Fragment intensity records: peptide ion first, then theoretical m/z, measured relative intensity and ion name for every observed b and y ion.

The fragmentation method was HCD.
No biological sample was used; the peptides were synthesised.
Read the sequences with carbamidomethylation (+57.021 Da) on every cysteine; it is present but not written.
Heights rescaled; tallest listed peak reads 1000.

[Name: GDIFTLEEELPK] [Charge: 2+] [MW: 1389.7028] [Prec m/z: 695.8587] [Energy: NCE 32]
m/z|Abundance|annotation
147.113|71|y1
173.056|55|b2
244.166|852|y2
286.140|557|b3
357.250|211|y3
433.208|55|b4
486.292|98|y4
534.256|98|b5
553.292|39|y9 2+
615.335|205|y5
647.340|28|b6
744.377|528|y6
776.383|14|b7
857.461|618|y7
958.509|1000|y8
1105.578|577|y9
1218.662|12|y10

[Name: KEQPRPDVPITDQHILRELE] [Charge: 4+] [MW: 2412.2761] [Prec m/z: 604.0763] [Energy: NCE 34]
m/z|Abundance|annotation
148.060|278|y1
258.145|72|b2
261.145|69|y2
320.182|62|b5 2+
349.858|17|b9 3+
368.709|7|b6 2+
386.203|79|b3
426.222|419|b7 2+
455.261|555|y7 2+
475.756|221|b8 2+
488.600|59|y12 3+
502.263|26|b13 3+
519.291|252|y8 2+
524.283|213|b9 2+
546.288|241|y4
547.950|178|b14 3+
576.804|57|y9 2+
580.825|238|b10 2+
585.644|40|b15 3+
623.339|71|b16 3+
627.328|144|y10 2+
631.349|106|b11 2+
639.357|35|b5
644.350|12|y16 3+
659.372|1000|y5
675.373|30|b17 3+
676.701|268|y17 3+
683.870|52|y11 2+
688.862|578|b12 2+
718.387|74|b18 3+
719.387|333|y18 3+
732.396|231|y12 2+
752.891|253|b13 2+
756.082|21|b19 3+
762.401|496|y19 3+
772.456|834|y6
781.930|86|y13 2+
821.421|40|b14 2+
851.437|90|b7
887.970|20|y15 2+
909.515|219|y7
934.505|34|b16 2+
950.505|130|b8
1014.547|21|y17 2+
1037.574|44|y8
1152.601|34|y9
1160.642|21|b10
1253.648|40|y10
1376.717|18|b12

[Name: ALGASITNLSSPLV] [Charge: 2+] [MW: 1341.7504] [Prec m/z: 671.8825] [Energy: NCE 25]
m/z|Abundance|annotation
118.086|98|y1
185.128|72|b2
231.170|89|y2
242.150|55|b3
313.187|75|b4
328.223|1000|y3
400.219|56|b5
415.255|229|y4
502.287|80|y5
513.303|64|b6
614.351|36|b7
615.371|58|y6
728.394|68|b8
729.414|45|y7
830.462|76|y8
841.478|154|b9
928.510|78|b10
943.546|11|y9
1015.542|185|b11
1030.578|13|y10
1112.595|33|b12
1225.679|61|b13

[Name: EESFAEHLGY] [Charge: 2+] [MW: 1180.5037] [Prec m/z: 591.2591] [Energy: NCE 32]
m/z|Abundance|annotation
182.081|300|y1
239.103|175|y2
259.092|302|b2
346.124|57|b3
352.187|50|y3
418.701|74|y7 2+
489.246|526|y4
564.230|16|b5
618.288|328|y5
689.325|1000|y6
830.332|26|b7
836.394|288|y7
923.426|538|y8
1000.437|17|b9
1052.468|32|y9

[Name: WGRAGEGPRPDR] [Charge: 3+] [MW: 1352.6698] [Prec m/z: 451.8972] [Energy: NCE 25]
m/z|Abundance|annotation
175.119|267|y1
194.103|13|y3 2+
244.108|6|b2
320.680|6|y5 2+
349.191|1000|y6 2+
357.670|12|b7 2+
387.199|61|y3
400.209|26|b3
442.223|20|y8 2+
477.741|112|y9 2+
484.246|42|b9 2+
528.268|10|b5
584.302|15|y11 2+
590.286|631|b11 2+
657.310|365|b6
714.332|13|b7

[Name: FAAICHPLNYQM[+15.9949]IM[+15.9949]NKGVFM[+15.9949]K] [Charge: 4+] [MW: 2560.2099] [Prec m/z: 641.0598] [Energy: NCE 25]
m/z|Abundance|annotation
147.113|31|y1
219.113|271|b2
290.150|55|b3
294.148|13|y2
441.217|11|y3
594.287|15|b10 2+
597.307|28|y5
621.305|69|y15 3+
623.803|17|y10 2+
666.991|37|y16 3+
687.833|14|y11 2+
700.324|17|b6
720.335|168|y17 3+
731.834|17|b12 2+
758.030|158|y18 3+
781.709|1000|y19 3+
805.388|347|y20 3+
805.709|319|b20 3+
826.386|14|y13 2+
931.454|136|y15 2+
986.480|16|y8
999.984|31|y16 2+
1079.999|16|y17 2+

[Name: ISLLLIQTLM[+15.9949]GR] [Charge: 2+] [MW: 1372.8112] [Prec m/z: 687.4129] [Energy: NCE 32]
m/z|Abundance|annotation
175.119|120|y1
201.123|296|b2
232.140|118|y2
314.207|673|b3
379.176|82|y3
427.292|559|b4
492.260|129|y4
540.376|197|b5
593.308|379|y5
653.460|43|b6
721.366|721|y6
834.450|1000|y7
947.534|729|y8
1060.618|299|y9
1173.702|48|y10
1260.734|54|y11